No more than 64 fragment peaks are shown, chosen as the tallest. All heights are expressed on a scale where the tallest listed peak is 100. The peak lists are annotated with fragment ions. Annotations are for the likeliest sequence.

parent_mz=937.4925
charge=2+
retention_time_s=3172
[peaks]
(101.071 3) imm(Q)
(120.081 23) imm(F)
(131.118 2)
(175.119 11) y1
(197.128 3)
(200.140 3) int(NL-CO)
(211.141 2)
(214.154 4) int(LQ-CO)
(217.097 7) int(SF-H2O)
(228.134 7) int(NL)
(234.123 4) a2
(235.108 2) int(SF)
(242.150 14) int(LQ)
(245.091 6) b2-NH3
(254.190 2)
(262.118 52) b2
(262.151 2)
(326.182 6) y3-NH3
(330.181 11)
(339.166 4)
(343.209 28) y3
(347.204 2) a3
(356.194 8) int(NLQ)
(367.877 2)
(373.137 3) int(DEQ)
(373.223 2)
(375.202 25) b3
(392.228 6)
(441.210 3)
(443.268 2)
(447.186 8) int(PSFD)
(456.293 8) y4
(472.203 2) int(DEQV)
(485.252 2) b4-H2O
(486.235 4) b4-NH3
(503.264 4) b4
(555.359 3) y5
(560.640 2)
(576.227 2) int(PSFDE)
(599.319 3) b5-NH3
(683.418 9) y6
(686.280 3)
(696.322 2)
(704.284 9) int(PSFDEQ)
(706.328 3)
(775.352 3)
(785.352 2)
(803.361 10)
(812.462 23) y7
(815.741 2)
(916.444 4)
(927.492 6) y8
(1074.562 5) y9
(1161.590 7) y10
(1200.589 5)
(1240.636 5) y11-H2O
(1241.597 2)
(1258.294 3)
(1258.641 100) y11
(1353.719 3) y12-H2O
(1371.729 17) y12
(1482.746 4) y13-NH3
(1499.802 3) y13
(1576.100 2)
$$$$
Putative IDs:
* FNLQLPSFDEQVIPAR (99%)
Chemical formula: C86H132N22O25; Monoisotopic mass: 1872.9734 Da; Precursor error: -1.6 ppm; Share of listed intensity explained: 84%; Cleavages seen: 13 of 15; Neutral mass: 1872.970 Da; Order taken from the database: F1-N2, P14-A15

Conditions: Fragmentation was carried out by HCD. Sample: chemically synthesised peptides.